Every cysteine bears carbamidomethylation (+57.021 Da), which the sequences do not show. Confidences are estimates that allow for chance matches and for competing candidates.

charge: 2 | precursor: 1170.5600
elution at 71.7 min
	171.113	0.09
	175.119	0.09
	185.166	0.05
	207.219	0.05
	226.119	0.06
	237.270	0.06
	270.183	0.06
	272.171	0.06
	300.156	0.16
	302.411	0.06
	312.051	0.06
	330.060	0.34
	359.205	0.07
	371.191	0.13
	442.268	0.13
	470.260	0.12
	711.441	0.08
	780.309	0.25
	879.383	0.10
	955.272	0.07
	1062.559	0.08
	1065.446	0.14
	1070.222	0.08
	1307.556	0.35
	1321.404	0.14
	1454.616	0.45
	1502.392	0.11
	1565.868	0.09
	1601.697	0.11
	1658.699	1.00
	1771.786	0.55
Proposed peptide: AVEGLVLGFFNQGEVCTCPSR
Reliability: 0.99
Theoretical neutral mass: 2339.1038 Da
Mass error: +0.7 ppm
Intensity explained: 71%
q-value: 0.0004
Order not fixed by the main ion series: A1-V2, G4-L5, N11-Q12, G13-E14, C16-C18, P19-S20
Ion assignments:
	171.113	0.09 "b2"
	175.119	0.09 "y1"
	185.166	0.05 "?"
	207.219	0.05 "?"
	226.119	0.06 "?"
	237.270	0.06 "?"
	270.183	0.06 "int(GLV)"
	272.171	0.06 "?"
	300.156	0.16 "b3"
	302.411	0.06 "?"
	312.051	0.06 "?"
	330.060	0.34 "?"
	359.205	0.07 "y3"
	371.191	0.13 "?"
	442.268	0.13 "a5"
	470.260	0.12 "b5"
	711.441	0.08 "?"
	780.309	0.25 "y6"
	879.383	0.10 "y7"
	955.272	0.07 "?"
	1062.559	0.08 "?"
	1065.446	0.14 "y9"
	1070.222	0.08 "?"
	1307.556	0.35 "y11"
	1321.404	0.14 "?"
	1454.616	0.45 "y12"
	1502.392	0.11 "?"
	1565.868	0.09 "?"
	1601.697	0.11 "y13"
	1658.699	1.00 "y14"
	1771.786	0.55 "y15"

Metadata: Proteolysis: trypsin.